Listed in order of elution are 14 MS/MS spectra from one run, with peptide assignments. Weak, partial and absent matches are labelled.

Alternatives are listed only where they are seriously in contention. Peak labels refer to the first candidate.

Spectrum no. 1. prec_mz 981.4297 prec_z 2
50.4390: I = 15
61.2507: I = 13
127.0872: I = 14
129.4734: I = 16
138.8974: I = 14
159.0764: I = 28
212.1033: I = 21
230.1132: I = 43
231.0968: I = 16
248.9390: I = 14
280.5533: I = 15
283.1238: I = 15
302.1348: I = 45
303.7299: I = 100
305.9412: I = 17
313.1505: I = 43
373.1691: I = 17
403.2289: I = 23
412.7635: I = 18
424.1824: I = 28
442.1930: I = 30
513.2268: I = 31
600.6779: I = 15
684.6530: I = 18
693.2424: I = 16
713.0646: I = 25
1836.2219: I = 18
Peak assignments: y4 (403.23); b2 (159.08); b3 (230.11); b3-H2O (212.10); b4-H2O (313.15); b5-H2O (442.19); b6-H2O (513.23); int. ATE (302.13); int. ATEA (373.17)
Best match: TGATEAAGYDDAQSGYNAAK picked at isotope +1 (prob. 0.60); alternatively none of these (prob. 0.40)

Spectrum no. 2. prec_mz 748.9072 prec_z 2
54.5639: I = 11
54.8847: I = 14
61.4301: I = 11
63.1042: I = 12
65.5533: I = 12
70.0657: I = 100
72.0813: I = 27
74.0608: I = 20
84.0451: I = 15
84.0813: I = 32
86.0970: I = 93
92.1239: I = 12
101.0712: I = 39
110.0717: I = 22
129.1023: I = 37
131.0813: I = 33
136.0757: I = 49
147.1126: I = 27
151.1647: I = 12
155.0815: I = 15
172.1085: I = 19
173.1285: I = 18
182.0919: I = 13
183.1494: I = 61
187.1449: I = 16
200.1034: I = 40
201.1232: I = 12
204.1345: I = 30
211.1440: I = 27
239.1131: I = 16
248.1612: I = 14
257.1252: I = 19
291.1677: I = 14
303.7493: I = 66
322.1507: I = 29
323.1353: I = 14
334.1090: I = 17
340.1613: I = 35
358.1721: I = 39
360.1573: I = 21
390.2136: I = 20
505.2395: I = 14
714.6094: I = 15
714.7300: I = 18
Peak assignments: y1 (147.11); y2 (204.13); y3 (291.17); b2 (200.10); b3 (257.13); b4 (358.17); y1-H2O (129.10); b2-H2O (182.09); b3-H2O (239.11); b4-H2O (340.16); a1 (101.07); a2 (172.11); int. GP (155.08); int. LS-CO (173.13); int. PI-CO (183.15); int. LS (201.12); int. PI (211.14); immonium P (70.07); immonium V (72.08); immonium T (74.06); immonium Q-NH3 (84.05); immonium K-NH3 (84.08); immonium L/I (86.10)
Best match: QAGTPIVGPSANLSGK (prob. 0.70); alternatively none of these (prob. 0.30)

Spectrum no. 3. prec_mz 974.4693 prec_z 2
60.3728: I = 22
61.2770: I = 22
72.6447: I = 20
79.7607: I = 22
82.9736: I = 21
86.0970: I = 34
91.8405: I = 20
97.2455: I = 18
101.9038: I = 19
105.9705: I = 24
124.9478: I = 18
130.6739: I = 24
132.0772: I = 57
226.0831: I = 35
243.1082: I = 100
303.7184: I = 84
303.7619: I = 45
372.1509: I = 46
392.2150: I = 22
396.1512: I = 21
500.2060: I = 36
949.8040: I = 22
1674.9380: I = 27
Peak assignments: b2 (243.11); b3 (372.15); b4 (500.21); b2-NH3 (226.08); immonium L/I (86.10)
Best match: NQEQVALQTVDDDATTAK picked at isotope +1 (prob. 0.60); alternatively none of these (prob. 0.40)

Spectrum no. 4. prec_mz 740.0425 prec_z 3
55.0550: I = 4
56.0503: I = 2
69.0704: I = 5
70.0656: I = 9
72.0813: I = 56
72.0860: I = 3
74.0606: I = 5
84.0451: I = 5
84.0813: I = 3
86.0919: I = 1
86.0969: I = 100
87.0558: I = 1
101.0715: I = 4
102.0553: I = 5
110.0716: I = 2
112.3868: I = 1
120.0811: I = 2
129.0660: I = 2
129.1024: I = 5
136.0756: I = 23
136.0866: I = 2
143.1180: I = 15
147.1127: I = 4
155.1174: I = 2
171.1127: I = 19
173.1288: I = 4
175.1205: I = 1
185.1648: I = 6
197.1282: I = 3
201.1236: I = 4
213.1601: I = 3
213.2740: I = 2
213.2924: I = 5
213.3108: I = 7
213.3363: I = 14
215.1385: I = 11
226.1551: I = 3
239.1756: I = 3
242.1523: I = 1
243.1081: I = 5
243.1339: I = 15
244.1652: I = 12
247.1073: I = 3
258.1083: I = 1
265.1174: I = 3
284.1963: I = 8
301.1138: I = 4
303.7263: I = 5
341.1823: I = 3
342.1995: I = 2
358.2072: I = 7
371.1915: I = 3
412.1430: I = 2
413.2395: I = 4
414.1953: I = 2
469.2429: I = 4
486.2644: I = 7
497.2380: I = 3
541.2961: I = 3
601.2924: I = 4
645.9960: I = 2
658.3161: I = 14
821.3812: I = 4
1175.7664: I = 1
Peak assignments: y1 (147.11); y1 2+ (74.06); y2 (244.17); y3 (358.21); y4 (486.26); y5 (601.29); y6 (658.32); y7 (821.38); b2 (171.11); b3 (284.20); b4 (413.24); b5 (541.30); y1-H2O (129.10); y2-H2O (226.16); y3-NH3 (341.18); y4-NH3 (469.24); a2 (143.12); int. TV-CO (173.13); int. VI-CO (185.16); int. LT-H2O (197.13); int. TV (201.12); int. VI (213.16); int. LT (215.14); int. QN (243.11); int. IE (243.13); int. EQ (258.11); int. QN[Deamidated]G (301.11); int. VIE (342.20); int. IEQ (371.19); int. N[Deamidated]GQL (414.20); immonium P (70.07); immonium V (72.08); immonium E-H2O (84.05); immonium K-NH3 (84.08); immonium L/I (86.10); immonium N (87.06); immonium Q (101.07); immonium E (102.06); immonium Y (136.08)
Best match: AVIEQN[Deamidated]GQLTVIEYGDQNPK picked at isotope +1 (prob. 0.80); alternatively AVIEQNGQ[Deamidated]LTVIEYGDQNPK picked at isotope +1 (prob. 0.05); alternatively none of these (prob. 0.15)

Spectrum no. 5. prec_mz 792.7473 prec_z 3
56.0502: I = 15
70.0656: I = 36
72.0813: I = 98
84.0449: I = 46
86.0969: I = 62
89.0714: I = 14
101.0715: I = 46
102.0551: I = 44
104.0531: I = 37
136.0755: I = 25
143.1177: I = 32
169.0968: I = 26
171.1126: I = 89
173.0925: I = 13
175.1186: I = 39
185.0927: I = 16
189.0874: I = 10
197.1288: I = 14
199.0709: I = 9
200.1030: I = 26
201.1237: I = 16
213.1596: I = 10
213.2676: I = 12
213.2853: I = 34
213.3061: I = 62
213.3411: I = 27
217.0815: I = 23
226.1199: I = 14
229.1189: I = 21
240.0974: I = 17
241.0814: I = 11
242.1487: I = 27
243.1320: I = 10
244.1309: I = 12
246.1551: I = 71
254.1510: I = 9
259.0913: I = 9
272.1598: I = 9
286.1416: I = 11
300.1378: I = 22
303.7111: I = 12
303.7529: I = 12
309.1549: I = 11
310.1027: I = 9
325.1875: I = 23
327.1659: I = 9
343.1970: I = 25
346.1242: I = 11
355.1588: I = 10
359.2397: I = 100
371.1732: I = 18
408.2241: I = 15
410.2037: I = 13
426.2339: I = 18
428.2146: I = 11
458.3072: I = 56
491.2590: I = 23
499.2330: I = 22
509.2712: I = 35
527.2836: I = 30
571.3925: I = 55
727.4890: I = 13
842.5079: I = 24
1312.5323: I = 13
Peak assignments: y1 (175.12); y2 (246.16); y3 (359.24); y4 (458.31); y5 (571.39); y8 (842.51); b2 (171.11); b3 (242.15); b4 (343.20); b4-H2O (325.19); b5-H2O (426.23); b6-H2O (527.28); a2 (143.12); int. PA (169.10); int. AT (173.09); int. SE-CO (189.09); int. SE-H2O (199.07); int. AQ (200.10); int. VL (213.16); int. SE (217.08); int. AAT-H2O (226.12); int. EE-H2O (241.08); int. AAT (244.13); int. EE (259.09); int. SEE (346.12); immonium P (70.07); immonium V (72.08); immonium E-H2O (84.04); immonium L/I (86.10); immonium Q (101.07); immonium E (102.06); immonium M (104.05)
Best match: VAATTTPAM[Oxidation]AQSEEQN[Deamidated]GVLVIAR picked at isotope +2 (prob. 0.65); alternatively VAATTTPAM[Oxidation]AQSEEQNGVLVIAR picked at isotope +3 (prob. 0.25)

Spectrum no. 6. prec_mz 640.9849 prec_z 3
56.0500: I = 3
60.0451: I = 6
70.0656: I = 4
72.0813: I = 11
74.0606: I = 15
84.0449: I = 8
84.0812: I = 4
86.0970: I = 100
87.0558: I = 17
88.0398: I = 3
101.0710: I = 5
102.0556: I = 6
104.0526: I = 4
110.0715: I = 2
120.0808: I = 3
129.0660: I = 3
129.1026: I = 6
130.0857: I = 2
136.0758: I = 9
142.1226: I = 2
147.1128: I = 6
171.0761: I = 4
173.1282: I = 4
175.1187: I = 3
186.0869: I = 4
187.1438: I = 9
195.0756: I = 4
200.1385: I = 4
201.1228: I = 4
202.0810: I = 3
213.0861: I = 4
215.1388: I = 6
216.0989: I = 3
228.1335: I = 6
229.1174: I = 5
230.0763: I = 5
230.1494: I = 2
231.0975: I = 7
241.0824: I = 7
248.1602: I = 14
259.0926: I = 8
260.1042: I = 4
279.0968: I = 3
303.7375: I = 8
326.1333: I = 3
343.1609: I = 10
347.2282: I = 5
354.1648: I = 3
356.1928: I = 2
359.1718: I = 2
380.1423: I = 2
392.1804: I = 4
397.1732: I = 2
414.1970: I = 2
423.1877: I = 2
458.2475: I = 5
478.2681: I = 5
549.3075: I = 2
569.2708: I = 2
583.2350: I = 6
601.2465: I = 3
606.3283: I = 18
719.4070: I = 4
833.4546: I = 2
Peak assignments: y1 (147.11); y1 2+ (74.06); y2 (248.16); y3 (347.23); y4 (478.27); y5 (549.31); y6 (606.33); y7 (719.41); y8 (833.45); b2 (259.09); b5 (601.25); y1-H2O (129.10); y1-NH3 (130.09); y2-H2O (230.15); b2-H2O (241.08); b3-H2O (354.16); b5-H2O (583.24); a1 (102.06); a2 (231.10); int. GA-CO (101.07); int. GA (129.07); int. VT-CO (173.13); int. AN (186.09); int. LN-CO (200.14); int. VT (201.12); int. SN (202.08); int. NT (216.10); int. LN (228.13); int. DL (229.12); int. ND (230.08); int. GAM (260.10); int. LND (343.16); int. NLGA (356.19); int. GAMV (359.17); int. NDLA (414.20); immonium S (60.05); immonium V (72.08); immonium E-H2O (84.04); immonium K-NH3 (84.08); immonium L/I (86.10); immonium N (87.06); immonium D (88.04); immonium M (104.05)
Best match: EELNDLANTSNLGAMVTK picked at isotope +1 (prob. 0.99)
Modifications: none
Backbone bonds with an ion: 10 of 17

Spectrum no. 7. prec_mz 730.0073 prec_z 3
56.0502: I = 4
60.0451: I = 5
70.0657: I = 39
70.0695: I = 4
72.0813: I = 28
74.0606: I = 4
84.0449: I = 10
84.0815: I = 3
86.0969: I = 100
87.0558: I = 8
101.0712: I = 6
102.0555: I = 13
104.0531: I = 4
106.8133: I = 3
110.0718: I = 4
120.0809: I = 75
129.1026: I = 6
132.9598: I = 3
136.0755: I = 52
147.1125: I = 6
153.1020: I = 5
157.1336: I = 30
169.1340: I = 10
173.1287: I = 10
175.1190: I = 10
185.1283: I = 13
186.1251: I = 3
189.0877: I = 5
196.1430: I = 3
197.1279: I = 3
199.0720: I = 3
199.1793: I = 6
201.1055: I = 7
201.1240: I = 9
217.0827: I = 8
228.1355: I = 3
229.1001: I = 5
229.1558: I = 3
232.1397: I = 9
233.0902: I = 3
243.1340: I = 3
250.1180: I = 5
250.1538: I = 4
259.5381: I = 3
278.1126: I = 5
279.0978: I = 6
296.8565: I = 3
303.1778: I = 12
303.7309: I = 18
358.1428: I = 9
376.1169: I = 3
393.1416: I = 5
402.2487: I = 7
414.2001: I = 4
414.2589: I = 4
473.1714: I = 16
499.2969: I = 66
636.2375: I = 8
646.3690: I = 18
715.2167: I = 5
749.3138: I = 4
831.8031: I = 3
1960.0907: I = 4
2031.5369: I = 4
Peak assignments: y1 (175.12); y2 (232.14); y3 (303.18); y4 (402.25); y5 (499.30); y5 2+ (250.15); y6 (646.37); b2 (185.13); a2 (157.13); int. PV-CO (169.13); int. SE-CO (189.09); int. PV (197.13); int. SE-H2O (199.07); int. PM-CO (201.11); int. SE (217.08); int. LN (228.14); int. PM (229.10); int. NY-CO (250.12); int. NY (278.11); int. DY (279.10); int. PME (358.14); int. MED (376.12); int. NYD (393.14); int. PMED (473.17); int. PMEDY (636.24); int. PMEDYL (749.31); immonium S (60.05); immonium P (70.07); immonium V (72.08); immonium E-H2O (84.04); immonium L/I (86.10); immonium N (87.06); immonium E (102.06); immonium M (104.05); immonium F (120.08); immonium Y (136.08)
Best match: ALPMEDYLNYDSEFPVAGR picked at isotope +1 (prob. 0.90)
Modifications: none
Backbone bonds with an ion: 7 of 18

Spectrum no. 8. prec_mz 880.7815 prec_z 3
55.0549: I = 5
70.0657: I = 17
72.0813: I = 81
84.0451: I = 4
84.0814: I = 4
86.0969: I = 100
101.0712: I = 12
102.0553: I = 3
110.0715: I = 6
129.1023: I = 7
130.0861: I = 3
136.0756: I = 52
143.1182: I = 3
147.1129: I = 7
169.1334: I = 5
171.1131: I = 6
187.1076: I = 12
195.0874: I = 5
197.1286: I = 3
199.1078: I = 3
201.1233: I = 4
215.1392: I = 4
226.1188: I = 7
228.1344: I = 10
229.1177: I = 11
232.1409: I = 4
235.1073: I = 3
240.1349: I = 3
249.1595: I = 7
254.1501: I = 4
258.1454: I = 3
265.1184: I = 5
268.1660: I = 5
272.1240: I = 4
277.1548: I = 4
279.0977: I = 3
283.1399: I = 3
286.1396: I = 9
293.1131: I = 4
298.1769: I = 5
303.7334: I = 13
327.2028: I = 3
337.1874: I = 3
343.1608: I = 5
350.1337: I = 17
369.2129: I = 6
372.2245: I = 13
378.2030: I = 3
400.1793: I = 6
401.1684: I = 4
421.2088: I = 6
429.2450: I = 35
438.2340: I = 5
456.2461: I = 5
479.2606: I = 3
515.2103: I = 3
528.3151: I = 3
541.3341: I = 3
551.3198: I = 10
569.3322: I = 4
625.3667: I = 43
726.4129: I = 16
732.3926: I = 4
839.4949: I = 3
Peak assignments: y1 (147.11); y3 (372.22); y4 (429.25); y5 (528.32); y6 (625.37); y7 (726.41); y8 (839.49); b2 (199.11); b3 (298.18); b4 (369.21); b5 (456.25); b6 (569.33); b7 (732.39); y1-H2O (129.10); y1-NH3 (130.09); y2-NH3 (258.15); b5-H2O (438.23); b6-H2O (551.32); a2 (171.11); a6 (541.33); int. PV-CO (169.13); int. PV (197.13); int. SI (201.12); int. LT (215.14); int. PQ (226.12); int. GGL (228.13); int. VE (229.12); int. IY-CO (249.16); int. PVG (254.15); int. EY-CO (265.12); int. PVA (268.17); int. GDV (272.12); int. IY (277.15); int. YD (279.10); int. GPQ (283.14); int. LGD (286.14); int. EY (293.11); int. DGGL (343.16); int. YLT (378.20); int. GDVE (401.17); int. PVGPQ (479.26); immonium P (70.07); immonium V (72.08); immonium E-H2O (84.05); immonium K-NH3 (84.08); immonium L/I (86.10); immonium Q (101.07); immonium E (102.06); immonium Y (136.08)
Best match: TPVASIYYDGGLGDVEYLTPVGPQK picked at isotope +1 (prob. 0.99)
Modifications: none
Backbone bonds with an ion: 13 of 24

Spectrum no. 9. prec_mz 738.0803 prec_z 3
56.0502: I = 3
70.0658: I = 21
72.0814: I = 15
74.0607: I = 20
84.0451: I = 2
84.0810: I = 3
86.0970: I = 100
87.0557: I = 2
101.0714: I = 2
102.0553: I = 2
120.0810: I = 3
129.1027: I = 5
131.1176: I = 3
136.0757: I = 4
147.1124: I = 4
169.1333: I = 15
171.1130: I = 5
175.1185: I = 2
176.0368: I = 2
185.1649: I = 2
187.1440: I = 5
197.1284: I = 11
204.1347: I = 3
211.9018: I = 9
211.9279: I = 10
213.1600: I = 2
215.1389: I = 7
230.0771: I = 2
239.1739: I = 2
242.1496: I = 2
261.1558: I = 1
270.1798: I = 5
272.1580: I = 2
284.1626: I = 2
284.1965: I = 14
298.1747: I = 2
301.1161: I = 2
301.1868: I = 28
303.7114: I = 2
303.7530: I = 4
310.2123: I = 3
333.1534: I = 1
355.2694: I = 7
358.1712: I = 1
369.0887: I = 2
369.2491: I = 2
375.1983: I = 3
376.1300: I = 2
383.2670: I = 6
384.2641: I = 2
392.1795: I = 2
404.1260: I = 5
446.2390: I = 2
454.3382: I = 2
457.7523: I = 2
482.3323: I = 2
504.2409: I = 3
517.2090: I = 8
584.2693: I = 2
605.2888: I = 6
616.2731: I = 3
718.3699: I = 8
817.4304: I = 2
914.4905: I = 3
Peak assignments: y1 (147.11); y1 2+ (74.06); y2 (261.16); y3 (375.20); y4 (504.24); y5 (605.29); y6 (718.37); y7 (817.43); y8 (914.49); y8 2+ (457.75); b2 (171.11); b3 (284.20); b4 (383.27); b5 (482.33); y1-H2O (129.10); y3-NH3 (358.17); a4 (355.27); a5 (454.34); int. PV-CO (169.13); int. LV-CO (185.16); int. LT-CO (187.14); int. PV (197.13); int. LV (213.16); int. LT (215.14); int. ND (230.08); int. GLV (270.18); int. ASL (272.16); int. TPV (298.17); int. NDA (301.12); int. PVL (310.21); int. GLVV (369.25); immonium P (70.07); immonium V (72.08); immonium E-H2O (84.05); immonium K-NH3 (84.08); immonium L/I (86.10); immonium N (87.06); immonium E (102.06)
Best match: LGLVVNDASLTLTPVLTENNK picked at isotope +1 (prob. 0.99)
Modifications: none
Backbone bonds with an ion: 12 of 20

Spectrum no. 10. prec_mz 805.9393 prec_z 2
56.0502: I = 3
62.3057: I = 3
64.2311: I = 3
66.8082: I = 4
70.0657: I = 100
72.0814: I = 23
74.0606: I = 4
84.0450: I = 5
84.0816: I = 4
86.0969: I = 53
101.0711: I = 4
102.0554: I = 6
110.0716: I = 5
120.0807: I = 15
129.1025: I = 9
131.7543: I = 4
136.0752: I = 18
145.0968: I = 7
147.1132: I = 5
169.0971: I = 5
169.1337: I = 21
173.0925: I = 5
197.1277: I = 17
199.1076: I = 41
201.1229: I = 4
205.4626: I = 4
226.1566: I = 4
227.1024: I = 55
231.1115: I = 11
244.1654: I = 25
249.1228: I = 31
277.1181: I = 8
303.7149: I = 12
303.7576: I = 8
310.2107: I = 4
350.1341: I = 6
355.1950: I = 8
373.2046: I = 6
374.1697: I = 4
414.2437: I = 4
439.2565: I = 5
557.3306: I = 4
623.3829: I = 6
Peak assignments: y1 (147.11); y2 (244.17); y3 (373.20); y5 (557.33); b2 (277.12); b3 (374.17); y1-H2O (129.10); y2-H2O (226.16); y3-H2O (355.20); a1 (102.06); a2 (249.12); int. PV-CO (169.13); int. PV (197.13); int. PE-CO (199.11); int. PE (227.10); int. PVI (310.21); int. EPVI (439.26); immonium P (70.07); immonium V (72.08); immonium E-H2O (84.05); immonium K-NH3 (84.08); immonium L/I (86.10); immonium F (120.08)
Best match: EFPEPVIELAIEPK (prob. 0.40); alternatively none of these (prob. 0.60)

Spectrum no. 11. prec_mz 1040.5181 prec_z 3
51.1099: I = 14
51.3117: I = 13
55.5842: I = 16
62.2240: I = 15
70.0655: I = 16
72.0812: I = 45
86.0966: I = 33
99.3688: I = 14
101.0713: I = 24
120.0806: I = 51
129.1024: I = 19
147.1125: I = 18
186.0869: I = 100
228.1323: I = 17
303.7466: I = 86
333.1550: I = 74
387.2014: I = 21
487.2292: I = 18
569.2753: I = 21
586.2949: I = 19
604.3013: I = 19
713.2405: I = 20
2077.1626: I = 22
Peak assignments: y1 (147.11); b2 (186.09); b3 (333.16); b6 (604.30); y1-H2O (129.10); b6-H2O (586.29); int. VQ (228.13); immonium V (72.08); immonium L/I (86.10); immonium Q (101.07); immonium F (120.08)
Best match: ANFVTAVQAAQSADEMNQALADFHTNLIK picked at isotope +1 (prob. 0.60); alternatively none of these (prob. 0.40)

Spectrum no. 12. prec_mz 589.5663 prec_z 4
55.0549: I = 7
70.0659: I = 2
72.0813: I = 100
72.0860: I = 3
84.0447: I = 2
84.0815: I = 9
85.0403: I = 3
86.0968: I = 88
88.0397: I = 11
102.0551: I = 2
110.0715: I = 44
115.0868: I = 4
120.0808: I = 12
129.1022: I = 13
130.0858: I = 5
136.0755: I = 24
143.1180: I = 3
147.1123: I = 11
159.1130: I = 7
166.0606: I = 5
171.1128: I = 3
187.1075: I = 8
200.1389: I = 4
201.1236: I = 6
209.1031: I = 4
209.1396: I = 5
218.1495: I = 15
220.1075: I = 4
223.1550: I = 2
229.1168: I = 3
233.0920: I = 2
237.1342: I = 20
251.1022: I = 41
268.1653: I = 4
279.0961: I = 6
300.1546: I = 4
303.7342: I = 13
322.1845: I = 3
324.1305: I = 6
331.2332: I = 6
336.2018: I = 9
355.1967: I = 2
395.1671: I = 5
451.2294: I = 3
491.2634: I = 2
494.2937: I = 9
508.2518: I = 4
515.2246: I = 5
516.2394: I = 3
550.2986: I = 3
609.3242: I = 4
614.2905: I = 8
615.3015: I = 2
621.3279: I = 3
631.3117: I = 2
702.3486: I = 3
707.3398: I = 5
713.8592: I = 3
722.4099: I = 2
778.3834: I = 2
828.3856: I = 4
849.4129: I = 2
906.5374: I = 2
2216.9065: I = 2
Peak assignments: y1 (147.11); y2 (218.15); y3 (331.23); y4 (494.29); y5 (609.32); y6 (722.41); y8 (906.54); b2 (279.10); b4 (515.22); b5 (614.29); b7 (828.39); y1-H2O (129.10); y1-NH3 (130.09); y2-H2O (200.14); y2-NH3 (201.12); a1 (88.04); a2 (251.10); int. AH (209.10); int. VH-CO (209.14); int. DL (229.12); int. VH (237.13); int. DLA (300.15); int. AHI (322.18); int. DAH (324.13); int. VHV (336.20); int. ADAH (395.17); int. HVVD (451.23); immonium V (72.08); immonium K-NH3 (84.08); immonium L/I (86.10); immonium H (110.07); immonium Y (136.08)
Best match: DYVHVVDLADAHILALDYLAK picked at isotope +1 (prob. 0.99)
Modifications: none
Backbone bonds with an ion: 11 of 20

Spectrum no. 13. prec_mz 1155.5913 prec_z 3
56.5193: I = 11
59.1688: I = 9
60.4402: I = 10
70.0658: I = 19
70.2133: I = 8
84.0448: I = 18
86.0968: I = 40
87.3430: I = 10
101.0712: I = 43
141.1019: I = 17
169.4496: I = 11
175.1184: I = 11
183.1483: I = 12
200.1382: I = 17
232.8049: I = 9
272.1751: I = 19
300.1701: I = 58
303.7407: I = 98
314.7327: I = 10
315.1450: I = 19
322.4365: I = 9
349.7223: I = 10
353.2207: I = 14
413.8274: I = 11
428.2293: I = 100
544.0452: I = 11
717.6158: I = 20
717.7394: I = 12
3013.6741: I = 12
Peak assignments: y1 (175.12); b2 (300.17); b3 (428.23); y3-NH3 2+ (200.14); a2 (272.18); int. WQ (315.15); int. PLAA (353.22); immonium P (70.07); immonium E-H2O (84.04); immonium L/I (86.10); immonium Q (101.07)
Best match: IWQVPLAASAASAPDLLTTESMDLGDYETLKR picked at isotope +2 (prob. 0.60); alternatively none of these (prob. 0.40)

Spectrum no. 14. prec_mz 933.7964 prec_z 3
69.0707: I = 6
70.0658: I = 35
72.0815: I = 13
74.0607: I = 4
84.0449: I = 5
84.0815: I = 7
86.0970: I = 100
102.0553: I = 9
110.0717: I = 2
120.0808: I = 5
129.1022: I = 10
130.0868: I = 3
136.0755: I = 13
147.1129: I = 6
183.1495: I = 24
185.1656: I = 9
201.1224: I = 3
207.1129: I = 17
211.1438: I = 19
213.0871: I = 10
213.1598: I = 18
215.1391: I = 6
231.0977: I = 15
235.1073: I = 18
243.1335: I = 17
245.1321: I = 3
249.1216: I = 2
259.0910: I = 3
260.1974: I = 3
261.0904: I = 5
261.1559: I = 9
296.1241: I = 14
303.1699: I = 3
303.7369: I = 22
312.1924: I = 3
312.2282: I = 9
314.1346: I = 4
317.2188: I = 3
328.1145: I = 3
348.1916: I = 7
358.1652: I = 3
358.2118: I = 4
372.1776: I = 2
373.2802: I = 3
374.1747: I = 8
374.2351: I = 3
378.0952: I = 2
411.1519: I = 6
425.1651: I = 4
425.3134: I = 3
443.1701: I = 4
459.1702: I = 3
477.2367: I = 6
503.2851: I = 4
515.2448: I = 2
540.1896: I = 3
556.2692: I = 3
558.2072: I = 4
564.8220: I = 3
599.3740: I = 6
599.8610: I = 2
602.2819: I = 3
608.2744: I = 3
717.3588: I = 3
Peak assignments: y1 (147.11); y1 2+ (74.06); y2 (260.20); y3 (373.28); y5 (599.37); b2 (235.11); b3 (348.19); b4 (477.24); b5 (608.27); y1-H2O (129.10); y1-NH3 (130.09); a2 (207.11); int. IP-CO (183.15); int. IP (211.14); int. ET-H2O (213.09); int. IE-CO (215.14); int. ET (231.10); int. IE (243.13); int. MI (245.13); int. EM (261.09); int. PLF (358.21); int. IEM (374.17); int. PLFED (602.28); immonium P (70.07); immonium E-H2O (84.04); immonium K-NH3 (84.08); immonium L/I (86.10); immonium E (102.06); immonium H (110.07); immonium F (120.08); immonium Y (136.08)
Best match: AYIEMIPLFEDFETQYHAPEILK picked at isotope +2 (prob. 0.40); alternatively AYIEMIPLFEDFETQ[Deamidated]YHAPEILK picked at isotope +1 (prob. 0.20); alternatively none of these (prob. 0.40)

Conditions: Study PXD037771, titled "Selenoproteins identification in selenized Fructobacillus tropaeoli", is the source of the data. The specimen is from Fructobacillus tropaeoli. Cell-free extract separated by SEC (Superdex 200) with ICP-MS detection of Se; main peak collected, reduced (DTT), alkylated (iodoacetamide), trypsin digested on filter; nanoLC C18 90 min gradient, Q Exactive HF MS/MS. The sample: strain: CRL 2034; material: cell-free extract; medium: MRSf; time: 24 h growth; extract: size-exclusion chromatography selenium peak fraction, trypsin digest. Proteolysis: trypsin. How were the spectra acquired? On Q Exactive HF, using HCD.